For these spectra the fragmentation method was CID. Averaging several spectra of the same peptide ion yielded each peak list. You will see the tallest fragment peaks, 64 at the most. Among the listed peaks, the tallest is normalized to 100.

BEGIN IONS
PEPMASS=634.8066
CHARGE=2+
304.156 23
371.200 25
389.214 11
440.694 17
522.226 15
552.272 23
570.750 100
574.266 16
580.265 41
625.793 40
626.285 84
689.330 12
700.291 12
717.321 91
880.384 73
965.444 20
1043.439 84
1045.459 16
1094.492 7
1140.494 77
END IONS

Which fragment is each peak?
| m/z | ion |
|---|---|
| 304.156 | y2+ |
| 580.265 | y4+ |
| 717.321 | y5+ |
| 880.384 | y6+ |
| 440.694 | y6++ |
| 1043.439 | y7+ |
| 522.226 | y7++ |
| 1140.494 | y8+ |
| 570.750 | y8++ |
| 389.214 | b3+ |
| 552.272 | b4+ |
| 689.330 | b5+ |
| 965.444 | b7+ |
| 1094.492 | b8+ |
| 700.291 | y5-NH3+ |
| 371.200 | b3-H2O+ |
| 625.793 | precursor-H2O++ |
| 626.285 | precursor-NH3++ |

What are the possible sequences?
KPYYHFEER
Conf.: 0.99

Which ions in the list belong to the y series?
y2, y4, y5, y6, y7 and y8.

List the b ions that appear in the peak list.
b3, b4, b5, b7 and b8.

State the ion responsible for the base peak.
m/z 570.750 is assigned as y8++, that is, the last 8 residues (PYYHFEER), charge 2+.